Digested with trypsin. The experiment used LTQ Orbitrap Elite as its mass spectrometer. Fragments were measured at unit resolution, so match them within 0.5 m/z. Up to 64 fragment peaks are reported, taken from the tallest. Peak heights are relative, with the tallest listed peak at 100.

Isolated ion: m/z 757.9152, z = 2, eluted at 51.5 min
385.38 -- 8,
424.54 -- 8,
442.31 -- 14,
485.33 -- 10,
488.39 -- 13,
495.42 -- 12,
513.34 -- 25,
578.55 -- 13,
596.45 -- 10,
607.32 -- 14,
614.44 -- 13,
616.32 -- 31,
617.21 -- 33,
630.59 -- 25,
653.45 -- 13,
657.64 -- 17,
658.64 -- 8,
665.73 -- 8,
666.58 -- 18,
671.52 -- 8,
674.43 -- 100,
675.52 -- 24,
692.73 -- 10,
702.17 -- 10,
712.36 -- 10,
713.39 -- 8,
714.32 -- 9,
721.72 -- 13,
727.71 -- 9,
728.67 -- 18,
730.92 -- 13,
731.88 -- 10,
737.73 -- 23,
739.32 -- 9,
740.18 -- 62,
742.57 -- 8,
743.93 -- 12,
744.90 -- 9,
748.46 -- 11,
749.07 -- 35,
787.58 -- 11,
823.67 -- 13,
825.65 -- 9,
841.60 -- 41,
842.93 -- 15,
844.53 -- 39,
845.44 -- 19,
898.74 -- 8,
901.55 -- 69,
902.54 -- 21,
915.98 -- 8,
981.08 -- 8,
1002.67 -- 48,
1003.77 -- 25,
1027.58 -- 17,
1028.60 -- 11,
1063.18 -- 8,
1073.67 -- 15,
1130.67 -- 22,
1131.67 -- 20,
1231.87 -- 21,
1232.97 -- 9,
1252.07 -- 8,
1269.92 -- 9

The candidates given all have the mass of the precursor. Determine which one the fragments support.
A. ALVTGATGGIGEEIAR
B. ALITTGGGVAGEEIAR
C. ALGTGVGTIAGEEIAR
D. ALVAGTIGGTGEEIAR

The answer is ALVTGATGGIGEEIAR, option A. How many b and y ions match? 22 for A, 13 for B, 10 for C and 13 for D.

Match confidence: 99%
What each peak is: 385.38 is b(4); 442.31 is b(5); 485.33 is a(6); 488.39 is y(4); 495.42 is b(6)-18; 513.34 is b(6); 596.45 is b(7)-18; 614.44 is b(7); 616.32 is y(13)^2+; 617.21 is y(5); 653.45 is b(8)-18; 671.52 is b(8); 674.43 is y(6); 675.52 is y(6) iso1; 749.07 is p-18^2+; 787.58 is y(7); 841.60 is b(10); 844.53 is y(8); 845.44 is y(8) iso1; 901.55 is y(9); 902.54 is y(9) iso1; 1002.67 is y(10); 1003.77 is y(10) iso1; 1027.58 is b(12); 1028.60 is b(12) iso1; 1073.67 is y(11); 1130.67 is y(12); 1131.67 is y(12) iso1